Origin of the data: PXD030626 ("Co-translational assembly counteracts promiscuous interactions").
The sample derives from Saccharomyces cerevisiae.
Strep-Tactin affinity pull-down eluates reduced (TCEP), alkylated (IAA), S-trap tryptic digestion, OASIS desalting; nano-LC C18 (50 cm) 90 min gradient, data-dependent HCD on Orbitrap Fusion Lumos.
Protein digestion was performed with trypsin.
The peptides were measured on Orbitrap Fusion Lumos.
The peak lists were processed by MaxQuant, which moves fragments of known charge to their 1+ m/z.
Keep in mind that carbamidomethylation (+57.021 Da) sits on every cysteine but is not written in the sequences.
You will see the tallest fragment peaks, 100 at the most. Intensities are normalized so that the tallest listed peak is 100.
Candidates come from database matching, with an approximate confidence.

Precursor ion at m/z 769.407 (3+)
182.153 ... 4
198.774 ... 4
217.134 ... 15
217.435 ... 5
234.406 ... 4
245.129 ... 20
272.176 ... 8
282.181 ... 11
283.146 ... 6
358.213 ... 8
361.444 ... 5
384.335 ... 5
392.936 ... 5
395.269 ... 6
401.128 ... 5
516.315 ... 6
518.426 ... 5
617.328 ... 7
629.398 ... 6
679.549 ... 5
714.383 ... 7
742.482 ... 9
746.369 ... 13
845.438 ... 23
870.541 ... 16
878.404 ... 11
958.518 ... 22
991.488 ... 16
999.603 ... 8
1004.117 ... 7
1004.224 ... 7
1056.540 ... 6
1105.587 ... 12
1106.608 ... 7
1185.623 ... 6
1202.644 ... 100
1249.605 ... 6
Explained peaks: 1202.64 y10; 845.44 y7; 958.52 y8; 245.13 int PF; 991.49 b9; 217.13 int PF-CO; 746.37 y6; 1105.59 y9; 282.18 int LPA; 878.40 b8; 358.21 int IPF; 617.33 y5; 714.38 int PFLVEQ; 283.15 a2; 1185.62 y10-NH3
Putative peptide: YFNDGLPALIPFLVEQLNDK
Certainty: probable, 90%
Lower-ranked matches: none found
Molecular formula: C109H164N24O31
Matched intensity: 66%
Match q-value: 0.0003
Precursor neutral mass: 2305.199 Da
Order not fixed by the main ion series: Y1-A8, Q16-K20